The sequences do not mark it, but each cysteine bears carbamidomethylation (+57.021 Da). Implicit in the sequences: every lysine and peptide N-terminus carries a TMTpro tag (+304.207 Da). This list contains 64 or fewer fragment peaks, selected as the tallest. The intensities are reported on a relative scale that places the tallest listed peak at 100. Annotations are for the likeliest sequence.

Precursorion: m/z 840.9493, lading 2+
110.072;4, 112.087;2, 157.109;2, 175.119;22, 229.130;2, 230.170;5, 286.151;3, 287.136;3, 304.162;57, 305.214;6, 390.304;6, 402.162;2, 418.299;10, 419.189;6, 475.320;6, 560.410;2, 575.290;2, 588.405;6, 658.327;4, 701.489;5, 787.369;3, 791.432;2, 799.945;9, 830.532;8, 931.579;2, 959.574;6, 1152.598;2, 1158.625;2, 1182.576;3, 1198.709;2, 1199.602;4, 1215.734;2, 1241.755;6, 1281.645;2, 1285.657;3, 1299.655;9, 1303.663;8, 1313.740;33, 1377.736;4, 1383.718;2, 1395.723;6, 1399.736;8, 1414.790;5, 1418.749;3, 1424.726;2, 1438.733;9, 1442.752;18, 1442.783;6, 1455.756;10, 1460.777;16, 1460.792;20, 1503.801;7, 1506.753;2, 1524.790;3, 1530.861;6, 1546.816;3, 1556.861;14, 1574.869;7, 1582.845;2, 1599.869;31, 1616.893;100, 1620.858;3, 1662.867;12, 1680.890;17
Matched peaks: y1 +R 175.119, y2 +E 304.162, y3 +D 419.189, y4 +R 575.290, b1 +L 418.299, b2 +G 475.320, b3 +L 588.405, b4 +L 701.489, b5 +E 830.532, b6 +E 959.574, b9 +M(+15.99)RD 1377.736, y1-H2O 157.109, y2-H2O 286.151, y2-NH3 287.136, y3-NH3 402.162, y5-CH4SO 658.327, y6-CH4SO 787.369, y10-CH4SO 1199.602, b8-CH4SO 1198.709, b9-CH4SO 1313.740, b10-CH4SO 1442.783, a1 390.304, a3 560.410, a6 931.579, p 1680.890, R-NH3 immonium 112.087, intact tag 305.214
Interpretation: LGLLEEM(+15.99)RDER
Estimated probability: 0.99
Modified residues: oxidation on M7
Monoisotopic mass: 1679.8837 Da
Share of listed intensity explained: 40%
Backbone bonds with an ion: 10 of 10
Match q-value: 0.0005
Order taken from the database: none

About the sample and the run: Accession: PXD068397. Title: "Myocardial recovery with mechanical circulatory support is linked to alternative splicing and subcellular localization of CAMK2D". The biological source of the sample is Homo sapiens. The protein sample was treated with trypsin for digestion. Acquisition was done on Q Exactive HF-X. Fragments with a clear isotope pattern were recalculated as singly charged ions.